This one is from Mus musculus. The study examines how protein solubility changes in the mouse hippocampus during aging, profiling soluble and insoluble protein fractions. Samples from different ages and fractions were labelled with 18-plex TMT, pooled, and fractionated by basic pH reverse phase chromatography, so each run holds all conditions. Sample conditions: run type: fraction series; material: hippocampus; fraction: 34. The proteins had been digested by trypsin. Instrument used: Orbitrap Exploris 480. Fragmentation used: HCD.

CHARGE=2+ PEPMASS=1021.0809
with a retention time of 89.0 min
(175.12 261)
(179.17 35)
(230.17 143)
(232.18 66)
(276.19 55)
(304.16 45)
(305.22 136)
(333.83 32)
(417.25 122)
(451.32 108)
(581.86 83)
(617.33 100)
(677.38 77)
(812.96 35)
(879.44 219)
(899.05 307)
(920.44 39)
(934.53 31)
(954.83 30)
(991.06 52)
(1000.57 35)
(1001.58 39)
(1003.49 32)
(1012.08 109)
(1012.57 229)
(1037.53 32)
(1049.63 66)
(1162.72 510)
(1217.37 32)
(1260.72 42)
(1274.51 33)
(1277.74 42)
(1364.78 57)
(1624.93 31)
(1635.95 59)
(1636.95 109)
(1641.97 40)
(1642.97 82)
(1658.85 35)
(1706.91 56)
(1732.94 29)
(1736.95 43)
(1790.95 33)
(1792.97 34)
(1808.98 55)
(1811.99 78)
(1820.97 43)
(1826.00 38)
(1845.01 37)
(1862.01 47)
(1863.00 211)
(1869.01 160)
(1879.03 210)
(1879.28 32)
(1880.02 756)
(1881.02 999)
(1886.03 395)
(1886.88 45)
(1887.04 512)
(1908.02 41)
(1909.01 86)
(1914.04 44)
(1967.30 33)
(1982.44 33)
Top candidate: (ac)-SDK(tmtpro)SDLK(tmtpro)AELER
How sure: almost certain, 99%
PTMs: acetylation on the N-terminus, a TMTpro tag on K3 and a TMTpro tag on K7
Precursor mass error: +6.1 ppm
Intensity explained: 32%
Backbone bonds with an ion: 9 of 11
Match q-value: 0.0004
Residues whose order the peaks leave open: S1-D2, A8-E9
Fragment annotation: 175.12 y1, 304.16 y2, 305.22 whole tag, 417.25 y3, 581.86 y7^2, 617.33 y5, 677.38 b3, 812.96 b9^2, 879.44 b5, 899.05 y10^2, 1012.08 parent-H2O^2, 1012.57 parent-NH3^2, 1049.63 y6, 1162.72 y7, 1260.72 y8-NH3, 1277.74 y8, 1364.78 y9